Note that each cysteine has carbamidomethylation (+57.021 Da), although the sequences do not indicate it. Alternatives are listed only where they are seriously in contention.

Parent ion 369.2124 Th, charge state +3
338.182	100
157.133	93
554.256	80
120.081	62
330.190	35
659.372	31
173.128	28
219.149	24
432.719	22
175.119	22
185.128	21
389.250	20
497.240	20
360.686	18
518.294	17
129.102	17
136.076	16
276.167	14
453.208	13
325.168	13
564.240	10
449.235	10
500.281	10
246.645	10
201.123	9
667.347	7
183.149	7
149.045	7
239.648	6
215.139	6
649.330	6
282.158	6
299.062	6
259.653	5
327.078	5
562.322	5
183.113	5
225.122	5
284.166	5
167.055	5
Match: FVTVPLHHR
Estimated probability: 95%
Mods: none
Elemental formula: C52H80N16O11
Mass error: -3.5 ppm
Matched intensity: 24%
Bond coverage: 4 of 8
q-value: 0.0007
Source protein: Discoidin domain-containing receptor 2 (Ddr2, G3HQK4)
Position in protein: 333-341
Residues the ladder does not order: F1-V4
Ions assigned: 120.08 -> Imm-F; 175.12 -> y1; 219.15 -> a2; 225.12 -> y3^2+; 330.19 -> y5^2+; 449.24 -> y3; 562.32 -> y4; 659.37 -> y5

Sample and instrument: Material from Cricetulus griseus was analysed. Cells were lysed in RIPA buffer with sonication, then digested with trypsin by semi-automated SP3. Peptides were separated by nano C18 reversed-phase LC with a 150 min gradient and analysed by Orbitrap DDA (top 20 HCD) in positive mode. Sample conditions: strain: CHO-K1 (monoclonal antibody producing); material: cells; medium: SFM-II; treatment: 37 °C (no shift). The peptides result from digestion with trypsin. Mass spectrometer Orbitrap Eclipse, fragmentation HCD.